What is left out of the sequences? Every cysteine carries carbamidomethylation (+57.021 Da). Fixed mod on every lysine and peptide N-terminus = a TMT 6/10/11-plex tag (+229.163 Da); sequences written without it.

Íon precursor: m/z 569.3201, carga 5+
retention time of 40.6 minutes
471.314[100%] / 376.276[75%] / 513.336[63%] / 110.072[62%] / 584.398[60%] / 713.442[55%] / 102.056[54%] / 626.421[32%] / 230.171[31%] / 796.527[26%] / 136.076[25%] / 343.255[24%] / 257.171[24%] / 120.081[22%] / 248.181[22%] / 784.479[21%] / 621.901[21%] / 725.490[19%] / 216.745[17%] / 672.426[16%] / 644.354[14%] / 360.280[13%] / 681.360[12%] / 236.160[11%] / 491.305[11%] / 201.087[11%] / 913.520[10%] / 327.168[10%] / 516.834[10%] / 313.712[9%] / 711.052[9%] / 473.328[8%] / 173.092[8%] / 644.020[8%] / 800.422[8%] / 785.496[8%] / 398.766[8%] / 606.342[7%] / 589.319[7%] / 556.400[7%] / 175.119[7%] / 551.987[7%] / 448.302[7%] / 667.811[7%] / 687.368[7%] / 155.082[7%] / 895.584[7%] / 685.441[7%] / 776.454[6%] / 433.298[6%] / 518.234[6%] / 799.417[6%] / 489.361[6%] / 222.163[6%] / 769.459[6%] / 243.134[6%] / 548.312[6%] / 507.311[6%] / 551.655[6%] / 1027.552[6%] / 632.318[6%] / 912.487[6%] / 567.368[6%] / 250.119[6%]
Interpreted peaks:
- y1 +K, 376.276
- y2 +H, 513.336
- y2^2, 257.171
- y3 +I, 626.421
- y3^2, 313.712
- y4 +V, 725.490
- y5 +A, 796.527
- y5^2, 398.766
- y6^2 +V, 448.302
- y7^2 +H, 516.834
- y9^2 +PL, 621.901
- y10^2 +T, 672.426
- y12^2 +GH, 769.459
- y13^3 +D, 551.655
- y15^3 +NY, 644.020
- b1 +L, 343.255
- b2 +Q, 471.314
- b3 +L, 584.398
- b4 +E, 713.442
- b5 +A, 784.479
- b6 +E, 913.520
- b3-NH3, 567.368
- a3, 556.400
- a4, 685.441
- internal-EA-CO, 173.092
- internal-EA, 201.087
- internal-LE, 243.134
- E immonium, 102.056
- H immonium, 110.072
- Y immonium, 136.076
- cleaved tag, 230.171
- y13^3 iso1, 551.987
- y15^3 iso1, 644.354
Putative peptide: LQLEAENYDGHTPLHVAVIHK - 99%
PTMs: only the fixed ones | Formula: C123[13C]8H206N32[15N]2O36 | Calculated monoisotopic mass: 2841.5543 Da | Mass error: +3.4 ppm | Bond coverage: 17 of 20 | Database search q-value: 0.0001 | From protein: NF-kappa-B inhibitor beta (Nfkbib, Q9JIA3) | Taxon: Rattus norvegicus

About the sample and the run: The sample comes from Rattus norvegicus. Sample details: material: adenohypophysis; multiplexed conditions: negative control and GnRH (gonadorelin) treated. The digestion used trypsin. Mass spectrometer Q Exactive HF, fragmentation HCD.